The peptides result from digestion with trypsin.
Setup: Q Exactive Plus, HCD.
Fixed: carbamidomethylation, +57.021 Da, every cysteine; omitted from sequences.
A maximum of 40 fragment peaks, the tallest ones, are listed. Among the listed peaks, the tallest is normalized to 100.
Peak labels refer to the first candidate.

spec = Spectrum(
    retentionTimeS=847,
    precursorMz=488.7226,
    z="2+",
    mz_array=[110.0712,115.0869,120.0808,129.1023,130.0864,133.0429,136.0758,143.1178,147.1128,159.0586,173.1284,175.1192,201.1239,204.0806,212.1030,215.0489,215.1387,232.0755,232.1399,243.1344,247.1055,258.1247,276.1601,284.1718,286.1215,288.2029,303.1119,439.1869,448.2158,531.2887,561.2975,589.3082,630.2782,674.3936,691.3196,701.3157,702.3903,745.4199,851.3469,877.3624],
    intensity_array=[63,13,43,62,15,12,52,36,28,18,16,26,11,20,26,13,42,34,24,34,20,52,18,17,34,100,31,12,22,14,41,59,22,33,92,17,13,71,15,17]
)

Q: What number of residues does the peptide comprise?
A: The peptide has 7 residues.

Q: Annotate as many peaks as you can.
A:
- 288.2029: y2
- 691.3196: y5
- 258.1247: a2
- 286.1215: b2
- 175.1192: y1
- 851.3469: y6
- 531.2887: y4
- 133.0429: imm C(cam)

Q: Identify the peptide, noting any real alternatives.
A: (+26.02)-VCCQDIR
Confidence in the match: 85%
Alternative assignments: none of these 15%